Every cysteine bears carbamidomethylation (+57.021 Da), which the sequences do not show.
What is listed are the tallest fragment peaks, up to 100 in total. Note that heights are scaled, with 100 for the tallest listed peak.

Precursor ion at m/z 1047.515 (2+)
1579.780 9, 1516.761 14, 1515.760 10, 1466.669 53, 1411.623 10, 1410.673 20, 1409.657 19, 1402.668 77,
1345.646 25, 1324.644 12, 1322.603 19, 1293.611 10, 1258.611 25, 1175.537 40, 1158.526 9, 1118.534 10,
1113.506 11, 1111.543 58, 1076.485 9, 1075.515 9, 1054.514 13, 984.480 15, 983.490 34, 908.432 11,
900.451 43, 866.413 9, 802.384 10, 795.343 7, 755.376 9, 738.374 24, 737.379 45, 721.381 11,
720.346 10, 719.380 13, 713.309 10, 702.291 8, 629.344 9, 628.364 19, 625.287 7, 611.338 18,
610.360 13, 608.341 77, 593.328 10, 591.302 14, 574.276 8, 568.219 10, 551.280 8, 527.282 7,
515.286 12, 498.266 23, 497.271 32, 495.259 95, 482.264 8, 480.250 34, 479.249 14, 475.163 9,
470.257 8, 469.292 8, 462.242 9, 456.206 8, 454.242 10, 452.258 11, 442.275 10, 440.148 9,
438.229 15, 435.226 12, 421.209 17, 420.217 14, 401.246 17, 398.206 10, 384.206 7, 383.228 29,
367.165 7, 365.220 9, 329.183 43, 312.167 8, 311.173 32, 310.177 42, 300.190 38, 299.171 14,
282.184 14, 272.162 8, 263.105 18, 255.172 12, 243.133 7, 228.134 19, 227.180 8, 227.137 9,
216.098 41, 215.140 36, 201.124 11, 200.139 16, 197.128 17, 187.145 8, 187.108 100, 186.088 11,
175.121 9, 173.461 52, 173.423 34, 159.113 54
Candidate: SVLTNLGSFGAM(ox)YELGQYK
Certainty: high
Next best: none in contention
PTMs: oxidation on M12
Chemical formula: C94H144N22O30S
Share of listed intensity explained: 67%
From protein: Phosphoribosylformylglycinamidine cyclo-ligase (purM, Q8REV3)
Position in protein: 33-51
Measured neutral mass: 2093.015 Da
Order not fixed by the main ion series: S1-V2, A11-M12, Y18-K19
What each peak is:
| m/z | ion |
|---|---|
| 187.11 | b2 |
| 495.26 | y4 |
| 1402.67 | y13-CH4SO |
| 608.34 | y5 |
| 1111.54 | y10-CH4SO |
| 159.11 | a2 |
| 1466.67 | y13 |
| 737.38 | y6 |
| 329.18 | internal LTN |
| 900.45 | y7 |
| 310.18 | y2 |
| 216.10 | internal TN |
| 1175.54 | y10 |
| 300.19 | b3 |
| 215.14 | internal LT |
| 983.49 | y8-CH4SO |
| 311.17 | internal LTN-H2O |
| 497.27 | b5-H2O |
| 383.23 | b4-H2O |
| 1345.65 | y12-CH4SO |
| 1258.61 | y11-CH4SO |
| 628.36 | b6 |
| 228.13 | internal NL |
| 1409.66 | y12 |
| 1322.60 | y11 |
| 611.34 | b6-NH3 |
| 197.13 | internal LT-H2O |
| 401.25 | b4 |
| 421.21 | y3-NH3 |
| 200.14 | internal NL-CO |
| 438.23 | y3 |
| 299.17 | internal LGQ |
| 282.18 | b3-H2O |
| 1516.76 | y14-CH4SO M+1 |
| 610.36 | b6-H2O |
| 719.38 | y6-H2O |
| 515.29 | b5 |
| 186.09 | internal GQ |
| 1515.76 | y14-CH4SO |
| 720.35 | y6-NH3 |
| 1118.53 | y9 |
| 1158.53 | y10-NH3 |
| 440.15 | internal M(ox)YE |
| 187.15 | internal LT-CO |
| 243.13 | internal EL |

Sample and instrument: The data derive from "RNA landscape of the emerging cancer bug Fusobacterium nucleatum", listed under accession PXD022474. The sample originates from Fusobacterium nucleatum subsp. nucleatum ATCC 23726. Experimental condition: strain: ATCC 23726. Protein cleavage by trypsin. These are HCD spectra acquired on Orbitrap Fusion.